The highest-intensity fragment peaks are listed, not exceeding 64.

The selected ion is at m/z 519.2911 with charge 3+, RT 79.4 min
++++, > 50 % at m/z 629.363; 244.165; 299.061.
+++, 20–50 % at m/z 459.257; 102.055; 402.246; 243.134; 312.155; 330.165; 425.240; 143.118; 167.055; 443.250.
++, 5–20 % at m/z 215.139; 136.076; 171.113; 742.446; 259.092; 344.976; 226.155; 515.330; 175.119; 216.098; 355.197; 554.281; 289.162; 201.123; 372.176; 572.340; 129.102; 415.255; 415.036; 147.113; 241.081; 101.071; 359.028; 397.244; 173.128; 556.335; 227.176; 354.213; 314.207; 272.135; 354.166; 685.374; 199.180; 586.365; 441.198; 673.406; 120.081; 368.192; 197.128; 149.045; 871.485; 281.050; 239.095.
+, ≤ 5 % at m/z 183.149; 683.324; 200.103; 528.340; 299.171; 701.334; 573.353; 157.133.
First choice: IESLIEELGISQPK
Reliability: very high, 99%
Not ruled out: nothing close
Mods: none
Chemical formula: C69H118N16O24
Theoretical neutral mass: 1554.8505 Da
Error: +0.6 ppm
Intensity explained: 68%
Bonds covered: 11 of 13
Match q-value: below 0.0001
From protein: ATP-dependent RNA helicase (cg9143, Q6NQY9)
Position in protein: 494-507
Organism: Drosophila melanogaster
Observed mass: 1554.851 Da
Order not shown by the fragments: I1-E2, S11-Q12
Ion assignments: y6 629.363, y2 244.165, y4 459.257, immonium E 102.055, b2 243.134, b3-H2O 312.155, b3 330.165, b4-H2O 425.240, int LG-CO 143.118, b4 443.250, a2 215.139, int LG 171.113, y7 742.446, int EE 259.092, y2-H2O 226.155, int SQ 216.098, y3-NH3 355.197, int SL 201.123, int IEE 372.176, y5 572.340, y1-H2O 129.102, a4 415.255, y1 147.113, int EE-H2O 241.081, immonium Q 101.071, int SL-CO 173.128, b5 556.335, int LI 227.176, y3-H2O 354.213, int SLI 314.207, int IEE-H2O 354.166, b6 685.374, int LI-CO 199.180, y8 871.485, a5 528.340

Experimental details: The sample was taken from Drosophila melanogaster. Cleavage enzyme: trypsin. Mass spectrometer: Q Exactive. Fragmentation method: HCD.